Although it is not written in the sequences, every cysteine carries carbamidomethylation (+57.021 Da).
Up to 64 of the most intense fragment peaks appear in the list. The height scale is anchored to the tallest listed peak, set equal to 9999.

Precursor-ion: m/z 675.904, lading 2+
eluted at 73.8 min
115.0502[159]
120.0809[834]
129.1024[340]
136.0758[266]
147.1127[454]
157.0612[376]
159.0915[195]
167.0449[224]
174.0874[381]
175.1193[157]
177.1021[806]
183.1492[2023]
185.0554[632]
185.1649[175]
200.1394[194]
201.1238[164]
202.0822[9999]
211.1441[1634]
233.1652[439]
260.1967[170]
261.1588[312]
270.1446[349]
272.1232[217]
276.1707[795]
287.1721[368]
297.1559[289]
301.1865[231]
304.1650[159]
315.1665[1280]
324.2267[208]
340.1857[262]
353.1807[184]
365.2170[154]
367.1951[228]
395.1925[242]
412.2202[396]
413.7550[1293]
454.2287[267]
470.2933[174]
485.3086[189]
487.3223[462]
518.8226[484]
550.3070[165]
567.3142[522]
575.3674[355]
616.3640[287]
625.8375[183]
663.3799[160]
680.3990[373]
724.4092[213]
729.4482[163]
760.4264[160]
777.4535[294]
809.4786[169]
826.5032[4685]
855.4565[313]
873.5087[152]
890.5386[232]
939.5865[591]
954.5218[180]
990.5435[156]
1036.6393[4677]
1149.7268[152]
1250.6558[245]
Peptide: SNLPLPLENLLK (secure, 99%)
Modifications: none; Formula: C62H107N15O18; Theoretical neutral mass: 1349.7919 Da; Measured neutral mass: 1349.793 Da; Stretches of unproven order: S1-N2, N9-L10
Interpreted peaks:
ion	m/z
y1-H2O+	129.1024
y1+	147.1127
a2+	174.0874
internal-LP-CO	183.1492
b2-NH3+	185.0554
b2+	202.0822
internal-LP	211.1441
y2+	260.1967
a3+	287.1721
b3-H2O+	297.1559
b3+	315.1665
internal-LPL	324.2267
internal-PLE	340.1857
b4-NH3+	395.1925
b4+	412.2202
y7++	413.7550
internal-PLEN	454.2287
y8++	470.2933
y4+	487.3223
y9++	518.8226
internal-PLENL	567.3142
y10++	575.3674
y5+	616.3640
internal-PLENLL	680.3990
y6+	729.4482
y7-NH3+	809.4786
y7+	826.5032
y8+	939.5865
y9+	1036.6393
y10+	1149.7268

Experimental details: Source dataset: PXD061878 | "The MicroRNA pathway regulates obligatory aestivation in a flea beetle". Species: Psylliodes chrysocephalus. Experimental condition: material: whole body, adult females (pool of 4). The proteins had been digested by trypsin. The fragmentation method was HCD, and the measurements were made on Q Exactive.